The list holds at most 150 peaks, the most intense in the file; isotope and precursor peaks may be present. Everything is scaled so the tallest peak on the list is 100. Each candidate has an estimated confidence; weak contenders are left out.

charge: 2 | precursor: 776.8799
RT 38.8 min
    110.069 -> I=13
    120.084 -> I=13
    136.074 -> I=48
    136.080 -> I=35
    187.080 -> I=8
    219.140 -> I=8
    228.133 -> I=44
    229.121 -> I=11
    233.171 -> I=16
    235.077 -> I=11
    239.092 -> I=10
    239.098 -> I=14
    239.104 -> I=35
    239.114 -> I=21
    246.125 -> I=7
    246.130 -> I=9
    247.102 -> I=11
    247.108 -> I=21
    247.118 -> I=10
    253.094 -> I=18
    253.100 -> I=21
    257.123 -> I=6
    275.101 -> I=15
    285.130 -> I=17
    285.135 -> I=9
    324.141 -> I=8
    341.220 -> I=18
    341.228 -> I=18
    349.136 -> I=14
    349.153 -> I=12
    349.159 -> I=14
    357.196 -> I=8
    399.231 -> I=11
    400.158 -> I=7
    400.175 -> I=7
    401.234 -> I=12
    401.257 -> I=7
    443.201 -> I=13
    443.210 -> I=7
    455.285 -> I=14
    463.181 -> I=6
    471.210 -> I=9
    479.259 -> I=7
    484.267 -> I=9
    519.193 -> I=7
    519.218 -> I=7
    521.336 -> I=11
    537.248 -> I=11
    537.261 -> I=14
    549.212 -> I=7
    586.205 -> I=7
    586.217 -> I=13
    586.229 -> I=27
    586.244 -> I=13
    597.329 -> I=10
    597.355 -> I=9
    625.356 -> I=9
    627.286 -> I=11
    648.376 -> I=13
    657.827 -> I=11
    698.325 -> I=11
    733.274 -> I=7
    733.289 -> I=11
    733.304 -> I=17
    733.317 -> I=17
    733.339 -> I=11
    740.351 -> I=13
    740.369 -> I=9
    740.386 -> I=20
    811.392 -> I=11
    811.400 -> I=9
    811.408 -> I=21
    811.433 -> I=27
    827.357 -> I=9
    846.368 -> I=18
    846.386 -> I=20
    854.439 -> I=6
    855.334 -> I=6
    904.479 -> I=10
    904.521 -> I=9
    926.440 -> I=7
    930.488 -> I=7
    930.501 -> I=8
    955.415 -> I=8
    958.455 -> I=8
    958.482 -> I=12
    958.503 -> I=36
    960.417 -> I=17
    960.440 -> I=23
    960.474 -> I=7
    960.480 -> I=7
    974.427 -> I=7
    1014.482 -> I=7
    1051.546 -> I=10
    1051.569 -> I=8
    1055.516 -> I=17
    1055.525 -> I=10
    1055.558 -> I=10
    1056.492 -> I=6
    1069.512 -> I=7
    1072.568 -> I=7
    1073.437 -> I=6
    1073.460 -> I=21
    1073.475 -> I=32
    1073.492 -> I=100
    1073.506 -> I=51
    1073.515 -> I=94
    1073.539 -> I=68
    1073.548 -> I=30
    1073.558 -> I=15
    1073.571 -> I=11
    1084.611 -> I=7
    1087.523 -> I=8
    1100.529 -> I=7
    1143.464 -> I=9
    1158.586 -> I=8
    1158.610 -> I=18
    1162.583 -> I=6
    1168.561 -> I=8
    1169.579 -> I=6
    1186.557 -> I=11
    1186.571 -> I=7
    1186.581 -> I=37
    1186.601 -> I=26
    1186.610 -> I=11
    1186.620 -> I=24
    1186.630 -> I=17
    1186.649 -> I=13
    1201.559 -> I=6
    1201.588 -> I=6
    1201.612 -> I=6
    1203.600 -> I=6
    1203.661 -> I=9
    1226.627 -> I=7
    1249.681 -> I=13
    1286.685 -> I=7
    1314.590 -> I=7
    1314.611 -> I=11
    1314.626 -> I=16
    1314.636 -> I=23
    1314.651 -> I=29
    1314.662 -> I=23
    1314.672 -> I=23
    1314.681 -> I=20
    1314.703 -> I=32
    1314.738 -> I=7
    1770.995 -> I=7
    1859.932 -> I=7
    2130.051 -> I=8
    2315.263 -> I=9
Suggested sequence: INLFHDAFDIQYG
Estimated probability: 0.99
PTMs: none | Chemical formula: C73H101N17O21 | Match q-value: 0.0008 | Organism: Homo sapiens | Stretches of unproven order: I1-N2, F4-H5, Y12-G13
Peak annotations:
immonium H	110.069
immonium F	120.084
immonium Y	136.074
b2	228.133
y2	239.104
b3	341.220
y3-H2O	349.153
b9++	537.261
a5	597.355
b5	625.356
b11++	657.827
b6	740.369
b7	811.408
a8	930.488
b8	958.482
b9-H2O	1055.516
b9-NH3	1056.492
b9	1073.506
a10	1158.586
b10-H2O	1168.561
b10-NH3	1169.579
b10	1186.581
b11	1314.651

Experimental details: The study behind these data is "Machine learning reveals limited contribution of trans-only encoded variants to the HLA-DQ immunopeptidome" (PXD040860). Source species: Homo sapiens. The workflow contained no protease digestion step. Acquired on TripleTOF 5600.